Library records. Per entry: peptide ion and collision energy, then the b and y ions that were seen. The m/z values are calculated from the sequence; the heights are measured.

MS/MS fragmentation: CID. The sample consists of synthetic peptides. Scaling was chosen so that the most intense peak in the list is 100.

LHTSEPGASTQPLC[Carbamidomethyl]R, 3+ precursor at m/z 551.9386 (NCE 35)
1) 251.15: 2 [b2+]
2) 273.15: 18 [y4++]
3) 335.15: 5 [y2+]
4) 337.18: 5 [y5++]
5) 387.70: 15 [y6++]
6) 397.20: 32 [b8++]
7) 431.22: 20 [y7++]
8) 440.71: 15 [b9++]
9) 448.23: 5 [y3+]
10) 491.24: 10 [b10++]
11) 495.25: 2 [y9++]
12) 543.77: 32 [y10++]
13) 545.29: 100 [y4+]
14) 568.27: 18 [b5+]
15) 660.33: 10 [b13++]
16) 673.35: 27 [y5+]
17) 722.35: 5 [b7+]
18) 740.35: 15 [b14++]
19) 774.39: 8 [y6+]
20) 793.38: 22 [b8+]
21) 861.42: 8 [y7+]
22) 880.42: 10 [b9+]
23) 981.46: 2 [b10+]
24) 1109.52: 8 [b11+]

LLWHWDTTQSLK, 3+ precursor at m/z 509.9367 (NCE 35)
1) 227.18: 8 [b2+]
2) 426.21: 2 [b6++]
3) 475.29: 2 [y4+]
4) 476.74: 2 [b7++]
5) 489.75: 2 [y8++]
6) 558.28: 3 [y9++]
7) 576.34: 3 [y5+]
8) 651.32: 100 [y10++]
9) 677.38: 2 [y6+]
10) 707.86: 17 [y11++]
11) 792.41: 1 [y7+]
12) 978.49: 3 [y8+]

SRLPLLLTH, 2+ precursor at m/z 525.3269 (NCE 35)
1) 156.08: 32 [y1+]
2) 227.64: 10 [b4++]
3) 244.14: 5 [b2+]
4) 257.12: 36 [y2+]
5) 284.18: 1 [b5++]
6) 298.69: 3 [y5++]
7) 340.73: 6 [b6++]
8) 357.22: 6 [b3+]
9) 370.21: 17 [y3+]
10) 397.27: 4 [b7++]
11) 403.76: 1 [y7++]
12) 447.79: 13 [b8++]
13) 454.28: 13 [b4+]
14) 481.81: 4 [y8++]
15) 483.29: 9 [y4+]
16) 567.36: 12 [b5+]
17) 596.38: 11 [y5+]
18) 680.45: 36 [b6+]
19) 693.43: 9 [y6+]
20) 793.53: 74 [b7+]
21) 806.51: 8 [y7+]
22) 894.58: 100 [b8+]

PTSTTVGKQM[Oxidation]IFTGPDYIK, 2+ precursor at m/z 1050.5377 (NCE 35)
1) 423.26: 33 [y3+]
2) 587.30: 22 [b6+]
3) 635.34: 22 [y5+]
4) 692.36: 56 [y6+]
5) 772.42: 33 [b8+]
6) 793.41: 44 [y7+]
7) 839.41: 11 [b16++]
8) 857.45: 22 [y15++]
9) 900.48: 22 [b9+]
10) 907.97: 22 [y16++]
11) 920.94: 11 [b17++]
12) 940.48: 78 [y8+]
13) 951.49: 44 [y17++]
14) 977.48: 22 [b18++]
15) 1002.01: 33 [y18++]
16) 1160.60: 44 [b11+]
17) 1200.60: 33 [y10+]
18) 1307.67: 33 [b12+]
19) 1328.66: 44 [y11+]
20) 1408.71: 33 [b13+]
21) 1456.75: 11 [y12+]
22) 1465.74: 22 [b14+]
23) 1513.77: 100 [y13+]
24) 1612.84: 22 [y14+]
25) 1677.82: 33 [b16+]